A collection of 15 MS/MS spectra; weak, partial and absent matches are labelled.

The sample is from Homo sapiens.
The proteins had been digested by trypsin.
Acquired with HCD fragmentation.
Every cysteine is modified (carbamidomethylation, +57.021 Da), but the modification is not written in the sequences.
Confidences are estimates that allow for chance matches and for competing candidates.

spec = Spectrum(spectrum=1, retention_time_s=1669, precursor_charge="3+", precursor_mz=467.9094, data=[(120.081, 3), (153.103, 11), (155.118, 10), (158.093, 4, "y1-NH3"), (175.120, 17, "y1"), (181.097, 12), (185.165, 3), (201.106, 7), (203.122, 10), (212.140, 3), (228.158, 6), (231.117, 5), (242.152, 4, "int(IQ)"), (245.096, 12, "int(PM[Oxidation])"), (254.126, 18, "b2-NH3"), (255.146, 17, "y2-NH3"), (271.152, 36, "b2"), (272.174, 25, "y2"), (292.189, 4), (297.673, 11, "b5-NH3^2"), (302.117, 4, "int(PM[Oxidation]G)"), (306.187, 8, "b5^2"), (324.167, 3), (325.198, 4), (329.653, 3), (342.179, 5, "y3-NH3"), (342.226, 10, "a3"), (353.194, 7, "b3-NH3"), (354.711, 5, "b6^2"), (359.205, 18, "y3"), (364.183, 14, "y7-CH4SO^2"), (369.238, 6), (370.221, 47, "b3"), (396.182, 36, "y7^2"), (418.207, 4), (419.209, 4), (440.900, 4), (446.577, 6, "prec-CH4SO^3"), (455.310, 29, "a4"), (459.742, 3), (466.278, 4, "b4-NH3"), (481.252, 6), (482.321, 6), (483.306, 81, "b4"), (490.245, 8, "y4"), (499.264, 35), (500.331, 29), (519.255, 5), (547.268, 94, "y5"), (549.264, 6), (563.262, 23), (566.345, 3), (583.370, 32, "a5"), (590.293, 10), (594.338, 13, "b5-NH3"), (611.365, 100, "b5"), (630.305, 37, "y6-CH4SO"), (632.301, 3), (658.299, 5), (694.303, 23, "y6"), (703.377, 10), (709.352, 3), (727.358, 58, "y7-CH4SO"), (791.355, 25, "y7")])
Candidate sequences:
* NRVIQPM[Oxidation]GMSPR | almost certain
Molecular formula: C57H100N20O17S2

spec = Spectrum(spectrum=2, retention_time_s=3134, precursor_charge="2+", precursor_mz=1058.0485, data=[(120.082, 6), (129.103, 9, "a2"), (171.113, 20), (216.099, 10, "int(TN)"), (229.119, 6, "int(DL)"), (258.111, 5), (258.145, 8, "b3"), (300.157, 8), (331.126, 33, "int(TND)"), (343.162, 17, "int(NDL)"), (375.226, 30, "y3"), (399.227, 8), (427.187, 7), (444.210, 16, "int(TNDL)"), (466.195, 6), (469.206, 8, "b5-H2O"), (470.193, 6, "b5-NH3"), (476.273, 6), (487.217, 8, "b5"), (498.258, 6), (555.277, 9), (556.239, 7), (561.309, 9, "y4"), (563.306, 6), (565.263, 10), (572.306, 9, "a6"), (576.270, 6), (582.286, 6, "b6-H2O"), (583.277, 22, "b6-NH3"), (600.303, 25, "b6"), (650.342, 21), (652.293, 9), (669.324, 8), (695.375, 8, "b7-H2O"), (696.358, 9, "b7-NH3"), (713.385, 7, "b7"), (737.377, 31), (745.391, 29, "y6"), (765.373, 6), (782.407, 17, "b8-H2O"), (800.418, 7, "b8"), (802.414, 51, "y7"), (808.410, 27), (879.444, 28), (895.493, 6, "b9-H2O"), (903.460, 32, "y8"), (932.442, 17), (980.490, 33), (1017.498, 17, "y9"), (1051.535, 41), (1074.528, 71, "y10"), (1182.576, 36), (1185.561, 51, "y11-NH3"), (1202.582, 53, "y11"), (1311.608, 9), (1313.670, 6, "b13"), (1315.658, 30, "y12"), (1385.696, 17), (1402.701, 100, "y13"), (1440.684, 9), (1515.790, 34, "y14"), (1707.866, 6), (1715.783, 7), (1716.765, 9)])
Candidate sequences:
* GVTNDLLSIQGNTGPSWIN[Deamidated]K | almost certain
Molecular formula: C92H147N25O32

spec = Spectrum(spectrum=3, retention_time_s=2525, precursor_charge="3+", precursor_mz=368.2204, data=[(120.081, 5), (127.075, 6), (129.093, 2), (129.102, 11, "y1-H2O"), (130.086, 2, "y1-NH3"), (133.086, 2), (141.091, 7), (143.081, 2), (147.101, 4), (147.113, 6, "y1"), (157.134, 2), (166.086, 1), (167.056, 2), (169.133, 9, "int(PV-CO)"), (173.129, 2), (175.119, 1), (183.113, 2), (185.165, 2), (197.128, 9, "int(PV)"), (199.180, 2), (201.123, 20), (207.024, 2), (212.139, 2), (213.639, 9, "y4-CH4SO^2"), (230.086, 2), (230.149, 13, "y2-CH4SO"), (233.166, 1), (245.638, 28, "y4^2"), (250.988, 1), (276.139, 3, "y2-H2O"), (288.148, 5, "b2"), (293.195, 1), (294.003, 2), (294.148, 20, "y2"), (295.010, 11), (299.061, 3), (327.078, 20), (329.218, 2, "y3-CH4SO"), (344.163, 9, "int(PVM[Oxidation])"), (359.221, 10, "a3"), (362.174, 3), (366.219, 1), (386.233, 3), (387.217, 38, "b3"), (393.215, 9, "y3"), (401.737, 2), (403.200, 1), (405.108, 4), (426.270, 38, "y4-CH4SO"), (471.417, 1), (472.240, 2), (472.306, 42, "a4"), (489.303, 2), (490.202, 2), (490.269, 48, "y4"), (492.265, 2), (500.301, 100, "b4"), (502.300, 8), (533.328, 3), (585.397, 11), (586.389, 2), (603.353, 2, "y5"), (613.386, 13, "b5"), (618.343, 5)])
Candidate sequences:
* RMVLLPVM[Oxidation]K | almost certain
Molecular formula: C49H91N13O11S2

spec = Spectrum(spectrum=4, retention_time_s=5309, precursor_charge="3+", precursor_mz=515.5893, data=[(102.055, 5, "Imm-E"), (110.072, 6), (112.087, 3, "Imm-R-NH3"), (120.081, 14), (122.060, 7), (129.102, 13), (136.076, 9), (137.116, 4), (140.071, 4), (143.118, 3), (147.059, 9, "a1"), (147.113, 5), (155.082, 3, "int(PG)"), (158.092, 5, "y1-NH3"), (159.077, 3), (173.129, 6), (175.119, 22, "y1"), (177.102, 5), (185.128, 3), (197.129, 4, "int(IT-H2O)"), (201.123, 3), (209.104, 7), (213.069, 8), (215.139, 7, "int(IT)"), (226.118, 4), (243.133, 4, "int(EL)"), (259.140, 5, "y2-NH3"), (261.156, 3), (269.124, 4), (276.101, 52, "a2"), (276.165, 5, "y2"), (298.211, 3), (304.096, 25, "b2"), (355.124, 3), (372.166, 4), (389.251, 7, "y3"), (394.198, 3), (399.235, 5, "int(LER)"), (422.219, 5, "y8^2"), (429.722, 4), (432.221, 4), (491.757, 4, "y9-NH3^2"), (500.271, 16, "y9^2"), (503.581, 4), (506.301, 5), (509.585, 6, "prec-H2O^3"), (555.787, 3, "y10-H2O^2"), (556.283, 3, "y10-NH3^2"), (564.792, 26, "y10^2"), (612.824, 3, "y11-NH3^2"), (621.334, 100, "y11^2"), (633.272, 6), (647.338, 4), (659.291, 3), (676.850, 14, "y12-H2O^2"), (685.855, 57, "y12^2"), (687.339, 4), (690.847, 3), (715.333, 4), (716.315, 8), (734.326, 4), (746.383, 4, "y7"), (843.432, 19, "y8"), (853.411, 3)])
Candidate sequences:
* [Carbamyl]-MELERPGGNEITR | almost certain
Molecular formula: C62H105N21O23S

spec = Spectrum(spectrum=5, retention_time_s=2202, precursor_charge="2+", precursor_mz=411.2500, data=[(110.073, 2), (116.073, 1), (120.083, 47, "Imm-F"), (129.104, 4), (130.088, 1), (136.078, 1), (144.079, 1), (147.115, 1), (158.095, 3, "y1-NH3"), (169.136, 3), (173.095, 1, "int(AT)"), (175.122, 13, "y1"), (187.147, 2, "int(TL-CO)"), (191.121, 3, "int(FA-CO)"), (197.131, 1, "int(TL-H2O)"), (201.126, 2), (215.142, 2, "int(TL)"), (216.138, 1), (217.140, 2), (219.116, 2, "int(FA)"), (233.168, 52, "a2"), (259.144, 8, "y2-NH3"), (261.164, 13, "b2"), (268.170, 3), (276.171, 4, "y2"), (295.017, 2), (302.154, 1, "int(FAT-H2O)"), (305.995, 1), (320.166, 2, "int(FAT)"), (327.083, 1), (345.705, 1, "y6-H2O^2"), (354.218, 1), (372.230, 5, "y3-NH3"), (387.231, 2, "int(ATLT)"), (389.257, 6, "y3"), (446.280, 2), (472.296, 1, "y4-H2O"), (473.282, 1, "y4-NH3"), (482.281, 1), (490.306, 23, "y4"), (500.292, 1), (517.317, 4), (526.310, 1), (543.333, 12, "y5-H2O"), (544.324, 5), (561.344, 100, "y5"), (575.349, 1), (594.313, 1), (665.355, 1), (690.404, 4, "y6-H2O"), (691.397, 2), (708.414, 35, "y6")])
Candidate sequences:
* IFATLTR | almost certain
Molecular formula: C38H64N10O10

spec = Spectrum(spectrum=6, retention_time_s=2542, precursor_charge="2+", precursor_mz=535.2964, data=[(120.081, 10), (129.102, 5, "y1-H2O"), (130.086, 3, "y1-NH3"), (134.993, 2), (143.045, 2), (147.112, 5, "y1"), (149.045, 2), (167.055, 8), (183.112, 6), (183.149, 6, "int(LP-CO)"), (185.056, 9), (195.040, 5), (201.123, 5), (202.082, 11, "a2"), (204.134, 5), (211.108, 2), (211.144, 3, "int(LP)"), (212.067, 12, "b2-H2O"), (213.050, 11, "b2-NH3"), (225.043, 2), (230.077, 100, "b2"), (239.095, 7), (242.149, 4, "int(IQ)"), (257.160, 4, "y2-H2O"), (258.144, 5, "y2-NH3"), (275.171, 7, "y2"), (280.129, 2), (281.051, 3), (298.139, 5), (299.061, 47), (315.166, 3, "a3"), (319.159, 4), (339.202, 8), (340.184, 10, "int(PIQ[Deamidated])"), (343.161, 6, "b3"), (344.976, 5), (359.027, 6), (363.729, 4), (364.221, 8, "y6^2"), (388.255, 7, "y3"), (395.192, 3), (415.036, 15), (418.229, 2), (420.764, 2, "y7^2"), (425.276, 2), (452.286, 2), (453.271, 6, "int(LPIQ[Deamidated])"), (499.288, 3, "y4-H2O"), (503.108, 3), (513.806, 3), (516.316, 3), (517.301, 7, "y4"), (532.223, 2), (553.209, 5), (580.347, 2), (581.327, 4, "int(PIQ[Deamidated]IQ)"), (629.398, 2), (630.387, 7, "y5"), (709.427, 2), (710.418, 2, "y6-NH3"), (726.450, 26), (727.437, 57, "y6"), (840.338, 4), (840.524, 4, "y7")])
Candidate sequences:
* DNLPIQ[Deamidated]IQK | almost certain
Molecular formula: C47H80N12O16

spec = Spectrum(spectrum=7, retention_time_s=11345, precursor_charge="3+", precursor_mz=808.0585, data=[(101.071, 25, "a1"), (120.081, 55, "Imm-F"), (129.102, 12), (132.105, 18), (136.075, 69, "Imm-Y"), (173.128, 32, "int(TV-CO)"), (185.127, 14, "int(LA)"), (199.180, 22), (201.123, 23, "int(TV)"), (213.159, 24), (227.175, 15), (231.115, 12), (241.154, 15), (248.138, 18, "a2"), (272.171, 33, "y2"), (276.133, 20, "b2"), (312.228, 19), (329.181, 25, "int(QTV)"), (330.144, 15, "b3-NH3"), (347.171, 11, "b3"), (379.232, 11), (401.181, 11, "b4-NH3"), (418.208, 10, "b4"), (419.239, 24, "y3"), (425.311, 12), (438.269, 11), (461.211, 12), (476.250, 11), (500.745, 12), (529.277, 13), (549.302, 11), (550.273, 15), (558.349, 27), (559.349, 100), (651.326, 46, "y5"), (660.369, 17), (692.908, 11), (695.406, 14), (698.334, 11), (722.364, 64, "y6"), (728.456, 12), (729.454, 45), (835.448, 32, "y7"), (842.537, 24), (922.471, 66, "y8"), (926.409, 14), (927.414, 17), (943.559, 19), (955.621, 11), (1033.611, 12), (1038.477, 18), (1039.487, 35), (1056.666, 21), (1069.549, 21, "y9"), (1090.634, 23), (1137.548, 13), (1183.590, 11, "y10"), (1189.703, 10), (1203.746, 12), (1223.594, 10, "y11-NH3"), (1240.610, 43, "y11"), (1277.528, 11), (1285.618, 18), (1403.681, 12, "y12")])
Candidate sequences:
* QFAAQTVGNTYGNFSLATMFPR as its M+1 isotope | highly likely
Molecular formula: C109H161N29O32S

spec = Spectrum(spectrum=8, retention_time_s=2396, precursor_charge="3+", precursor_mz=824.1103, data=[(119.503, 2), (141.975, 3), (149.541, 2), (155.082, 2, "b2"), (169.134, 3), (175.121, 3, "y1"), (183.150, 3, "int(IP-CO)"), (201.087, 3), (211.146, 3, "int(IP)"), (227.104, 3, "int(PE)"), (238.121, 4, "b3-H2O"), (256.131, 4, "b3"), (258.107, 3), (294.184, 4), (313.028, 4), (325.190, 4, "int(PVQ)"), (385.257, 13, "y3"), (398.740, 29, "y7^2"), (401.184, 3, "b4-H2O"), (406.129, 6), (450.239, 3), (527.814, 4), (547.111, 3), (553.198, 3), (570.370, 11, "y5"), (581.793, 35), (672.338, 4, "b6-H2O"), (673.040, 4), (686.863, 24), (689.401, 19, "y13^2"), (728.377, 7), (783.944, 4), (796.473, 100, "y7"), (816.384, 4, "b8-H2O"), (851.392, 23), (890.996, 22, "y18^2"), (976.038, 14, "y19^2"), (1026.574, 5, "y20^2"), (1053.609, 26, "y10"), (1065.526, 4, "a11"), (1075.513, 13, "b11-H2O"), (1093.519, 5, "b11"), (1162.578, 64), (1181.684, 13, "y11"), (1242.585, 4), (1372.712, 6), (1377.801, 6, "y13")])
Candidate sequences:
* GPTYTK[Acetyl]GSASTPVQGSIPEGKPLR | almost certain
Molecular formula: C108H176N30O36

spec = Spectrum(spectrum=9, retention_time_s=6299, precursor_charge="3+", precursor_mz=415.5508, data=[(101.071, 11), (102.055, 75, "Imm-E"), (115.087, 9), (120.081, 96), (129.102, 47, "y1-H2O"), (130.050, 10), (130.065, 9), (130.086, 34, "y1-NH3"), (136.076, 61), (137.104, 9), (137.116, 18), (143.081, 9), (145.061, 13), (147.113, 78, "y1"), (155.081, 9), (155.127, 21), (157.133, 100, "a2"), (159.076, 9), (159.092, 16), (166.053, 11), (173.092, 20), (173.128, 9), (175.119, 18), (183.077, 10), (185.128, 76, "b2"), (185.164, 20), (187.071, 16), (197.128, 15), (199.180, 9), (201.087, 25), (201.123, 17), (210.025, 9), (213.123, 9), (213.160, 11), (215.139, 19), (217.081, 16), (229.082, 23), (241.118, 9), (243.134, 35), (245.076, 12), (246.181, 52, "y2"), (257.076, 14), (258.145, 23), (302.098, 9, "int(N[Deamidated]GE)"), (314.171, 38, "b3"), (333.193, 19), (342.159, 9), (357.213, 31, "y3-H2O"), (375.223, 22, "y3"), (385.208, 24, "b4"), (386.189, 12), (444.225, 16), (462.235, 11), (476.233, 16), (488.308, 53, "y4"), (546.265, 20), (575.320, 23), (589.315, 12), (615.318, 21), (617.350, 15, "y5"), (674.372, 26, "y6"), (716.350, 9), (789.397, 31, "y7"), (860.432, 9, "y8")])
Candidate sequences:
* ALEAAN[Deamidated]GELEVK | almost certain
Molecular formula: C53H89N13O21

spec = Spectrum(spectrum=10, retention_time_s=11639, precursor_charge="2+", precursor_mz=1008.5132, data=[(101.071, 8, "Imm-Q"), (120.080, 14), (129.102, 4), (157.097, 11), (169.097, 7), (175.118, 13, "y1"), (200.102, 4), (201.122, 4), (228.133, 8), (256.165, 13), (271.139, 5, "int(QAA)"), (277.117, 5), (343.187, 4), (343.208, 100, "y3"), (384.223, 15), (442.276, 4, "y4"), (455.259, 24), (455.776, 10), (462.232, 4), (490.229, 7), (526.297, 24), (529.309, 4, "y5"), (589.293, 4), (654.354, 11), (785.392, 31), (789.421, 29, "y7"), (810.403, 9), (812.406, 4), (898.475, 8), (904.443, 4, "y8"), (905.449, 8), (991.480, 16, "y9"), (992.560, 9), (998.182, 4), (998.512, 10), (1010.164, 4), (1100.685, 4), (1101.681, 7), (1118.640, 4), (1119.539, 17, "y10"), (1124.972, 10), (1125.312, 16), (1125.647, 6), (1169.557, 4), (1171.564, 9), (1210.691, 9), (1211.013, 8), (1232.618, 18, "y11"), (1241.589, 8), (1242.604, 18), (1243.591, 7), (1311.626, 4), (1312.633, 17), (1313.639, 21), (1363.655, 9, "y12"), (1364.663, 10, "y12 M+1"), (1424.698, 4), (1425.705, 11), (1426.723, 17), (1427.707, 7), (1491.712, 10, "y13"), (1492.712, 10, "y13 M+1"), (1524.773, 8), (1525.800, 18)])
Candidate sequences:
* [Acetyl]-LVQAAQMLQSDPYSVPAR | almost certain
Molecular formula: C88H142N24O28S

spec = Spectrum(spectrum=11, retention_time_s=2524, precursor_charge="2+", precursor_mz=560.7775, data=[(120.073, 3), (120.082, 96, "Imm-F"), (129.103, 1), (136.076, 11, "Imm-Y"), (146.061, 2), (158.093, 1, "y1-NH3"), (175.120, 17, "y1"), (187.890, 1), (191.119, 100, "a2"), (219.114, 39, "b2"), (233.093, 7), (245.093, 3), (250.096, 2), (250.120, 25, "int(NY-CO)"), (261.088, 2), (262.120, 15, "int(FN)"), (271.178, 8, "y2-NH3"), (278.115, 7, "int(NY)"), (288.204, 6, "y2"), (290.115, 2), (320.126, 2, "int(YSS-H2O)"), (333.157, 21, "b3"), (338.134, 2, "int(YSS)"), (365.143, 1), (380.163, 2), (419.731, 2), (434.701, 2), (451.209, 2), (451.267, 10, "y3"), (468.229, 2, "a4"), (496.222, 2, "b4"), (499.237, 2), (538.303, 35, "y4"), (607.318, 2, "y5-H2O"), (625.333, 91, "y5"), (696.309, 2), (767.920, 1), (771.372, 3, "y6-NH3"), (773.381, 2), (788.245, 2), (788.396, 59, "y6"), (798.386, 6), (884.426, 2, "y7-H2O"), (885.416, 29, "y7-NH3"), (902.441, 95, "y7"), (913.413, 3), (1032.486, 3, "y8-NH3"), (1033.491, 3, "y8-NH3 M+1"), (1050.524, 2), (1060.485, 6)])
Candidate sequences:
* AFNYSSYLR | almost certain
Molecular formula: C52H73N13O15

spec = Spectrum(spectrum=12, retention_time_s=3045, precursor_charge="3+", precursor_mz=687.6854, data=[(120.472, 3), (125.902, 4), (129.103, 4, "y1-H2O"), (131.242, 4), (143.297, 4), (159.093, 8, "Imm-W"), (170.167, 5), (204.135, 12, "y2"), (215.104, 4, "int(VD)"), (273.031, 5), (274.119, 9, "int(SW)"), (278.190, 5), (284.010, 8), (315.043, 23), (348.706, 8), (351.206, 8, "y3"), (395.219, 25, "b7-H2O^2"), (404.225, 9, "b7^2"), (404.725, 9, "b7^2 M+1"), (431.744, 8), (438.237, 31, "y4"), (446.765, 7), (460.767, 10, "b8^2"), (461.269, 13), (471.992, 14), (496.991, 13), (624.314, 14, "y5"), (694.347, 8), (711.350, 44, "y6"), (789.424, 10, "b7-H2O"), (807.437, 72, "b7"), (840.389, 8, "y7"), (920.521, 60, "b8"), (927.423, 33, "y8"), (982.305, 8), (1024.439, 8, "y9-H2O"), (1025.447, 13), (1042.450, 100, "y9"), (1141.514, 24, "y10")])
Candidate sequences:
* LLN[Deamidated]HVTQLVDSESWSFGK | more likely than not
* LLNHVTQ[Deamidated]LVDSESWSFGK | less likely

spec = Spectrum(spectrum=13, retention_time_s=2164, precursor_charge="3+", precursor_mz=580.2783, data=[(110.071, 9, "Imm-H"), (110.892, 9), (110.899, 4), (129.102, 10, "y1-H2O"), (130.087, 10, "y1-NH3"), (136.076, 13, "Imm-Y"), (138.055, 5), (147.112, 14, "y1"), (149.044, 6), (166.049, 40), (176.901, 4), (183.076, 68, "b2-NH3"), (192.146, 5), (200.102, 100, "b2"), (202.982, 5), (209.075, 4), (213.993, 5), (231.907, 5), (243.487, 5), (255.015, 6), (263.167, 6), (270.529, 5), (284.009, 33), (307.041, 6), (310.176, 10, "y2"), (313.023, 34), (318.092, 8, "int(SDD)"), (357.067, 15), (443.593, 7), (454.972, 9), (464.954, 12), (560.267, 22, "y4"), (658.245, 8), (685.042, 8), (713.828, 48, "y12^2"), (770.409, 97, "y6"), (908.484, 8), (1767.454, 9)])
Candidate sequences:
* AQISDDTTHPISYYK | highly likely
Molecular formula: C77H115N19O27

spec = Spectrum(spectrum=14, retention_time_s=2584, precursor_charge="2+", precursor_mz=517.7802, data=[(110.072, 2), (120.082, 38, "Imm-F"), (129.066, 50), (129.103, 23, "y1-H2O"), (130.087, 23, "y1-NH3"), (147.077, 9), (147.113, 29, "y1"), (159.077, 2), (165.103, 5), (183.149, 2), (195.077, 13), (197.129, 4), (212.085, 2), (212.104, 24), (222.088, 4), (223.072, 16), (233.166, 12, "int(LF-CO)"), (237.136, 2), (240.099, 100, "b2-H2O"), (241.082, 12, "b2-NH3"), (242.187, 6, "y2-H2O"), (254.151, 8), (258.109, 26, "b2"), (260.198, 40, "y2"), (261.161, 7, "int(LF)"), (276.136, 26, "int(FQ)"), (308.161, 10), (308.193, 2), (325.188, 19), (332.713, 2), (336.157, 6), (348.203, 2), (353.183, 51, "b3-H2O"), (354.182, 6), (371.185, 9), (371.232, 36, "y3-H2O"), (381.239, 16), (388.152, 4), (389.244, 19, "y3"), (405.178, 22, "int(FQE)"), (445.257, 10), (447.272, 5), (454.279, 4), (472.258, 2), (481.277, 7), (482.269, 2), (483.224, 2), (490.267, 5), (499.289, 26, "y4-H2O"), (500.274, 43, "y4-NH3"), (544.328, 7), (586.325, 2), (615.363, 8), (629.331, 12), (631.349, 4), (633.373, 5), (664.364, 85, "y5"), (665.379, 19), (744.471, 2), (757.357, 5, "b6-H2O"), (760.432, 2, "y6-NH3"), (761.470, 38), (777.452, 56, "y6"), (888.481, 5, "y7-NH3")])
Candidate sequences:
* Q[Deamidated]QLFQELK | more likely than not
* QQ[Deamidated]LFQELK | less likely

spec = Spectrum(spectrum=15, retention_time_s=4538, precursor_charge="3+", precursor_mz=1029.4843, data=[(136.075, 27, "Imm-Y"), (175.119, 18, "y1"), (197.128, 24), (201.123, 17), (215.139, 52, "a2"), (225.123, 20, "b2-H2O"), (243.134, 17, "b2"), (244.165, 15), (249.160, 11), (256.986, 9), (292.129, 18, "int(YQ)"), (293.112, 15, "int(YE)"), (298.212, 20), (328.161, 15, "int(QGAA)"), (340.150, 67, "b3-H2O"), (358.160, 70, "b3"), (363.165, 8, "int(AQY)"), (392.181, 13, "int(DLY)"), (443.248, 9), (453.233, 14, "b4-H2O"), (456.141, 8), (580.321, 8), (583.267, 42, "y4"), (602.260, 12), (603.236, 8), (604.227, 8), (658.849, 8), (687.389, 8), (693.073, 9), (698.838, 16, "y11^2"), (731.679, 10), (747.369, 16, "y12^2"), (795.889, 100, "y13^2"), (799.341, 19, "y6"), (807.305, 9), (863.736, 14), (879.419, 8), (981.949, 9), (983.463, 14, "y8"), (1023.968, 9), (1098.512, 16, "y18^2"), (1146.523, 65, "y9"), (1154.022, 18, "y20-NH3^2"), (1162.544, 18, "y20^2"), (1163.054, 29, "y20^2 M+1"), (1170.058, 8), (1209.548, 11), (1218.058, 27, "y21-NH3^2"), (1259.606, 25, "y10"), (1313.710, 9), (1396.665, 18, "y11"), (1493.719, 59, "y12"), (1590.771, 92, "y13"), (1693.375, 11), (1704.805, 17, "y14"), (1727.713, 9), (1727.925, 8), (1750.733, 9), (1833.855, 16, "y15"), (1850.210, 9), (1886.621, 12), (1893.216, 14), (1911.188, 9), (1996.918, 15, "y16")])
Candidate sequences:
* EIDLYQGAAQYENPPHIYALTDNMYR as its M+1 isotope | highly likely
Molecular formula: C138H201N35O44S